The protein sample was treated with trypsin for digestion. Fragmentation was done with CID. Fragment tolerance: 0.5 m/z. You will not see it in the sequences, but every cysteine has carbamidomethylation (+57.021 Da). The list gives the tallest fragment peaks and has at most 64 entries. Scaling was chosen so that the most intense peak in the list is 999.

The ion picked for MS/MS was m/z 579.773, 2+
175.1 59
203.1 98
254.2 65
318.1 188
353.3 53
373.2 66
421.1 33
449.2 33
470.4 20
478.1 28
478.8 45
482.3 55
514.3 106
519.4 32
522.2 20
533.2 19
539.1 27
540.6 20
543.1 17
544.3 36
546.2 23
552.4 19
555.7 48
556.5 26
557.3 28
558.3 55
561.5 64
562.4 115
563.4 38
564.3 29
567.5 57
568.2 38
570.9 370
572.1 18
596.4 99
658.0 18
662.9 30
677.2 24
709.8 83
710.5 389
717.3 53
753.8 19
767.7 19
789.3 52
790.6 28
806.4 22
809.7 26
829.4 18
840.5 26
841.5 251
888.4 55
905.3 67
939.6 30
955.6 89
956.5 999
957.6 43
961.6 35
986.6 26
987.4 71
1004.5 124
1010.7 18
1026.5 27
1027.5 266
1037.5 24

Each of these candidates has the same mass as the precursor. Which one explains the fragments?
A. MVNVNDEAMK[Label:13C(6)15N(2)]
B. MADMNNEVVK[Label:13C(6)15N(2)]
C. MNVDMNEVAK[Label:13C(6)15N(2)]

B, sequence MADMNNEVVK[Label:13C(6)15N(2)].

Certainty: very strong, 99%
Assigned peaks:
- a2, 175.1
- b2, 203.1
- y2, 254.2
- b3, 318.1
- y3, 353.3
- b4, 449.2
- y8++, 478.8
- y4, 482.3
- y9++, 514.3
- b5-NH3, 546.2
- precursor-H2O++, 570.9
- y5, 596.4
- b6, 677.2
- y6, 710.5
- b7-NH3, 789.3
- b7, 806.4
- y7, 841.5
- b8-NH3, 888.4
- b8, 905.3
- y8-NH3, 939.6
- y8, 956.5
- y8 iso1, 957.6
- b9-NH3, 987.4
- b9, 1004.5
- y9, 1027.5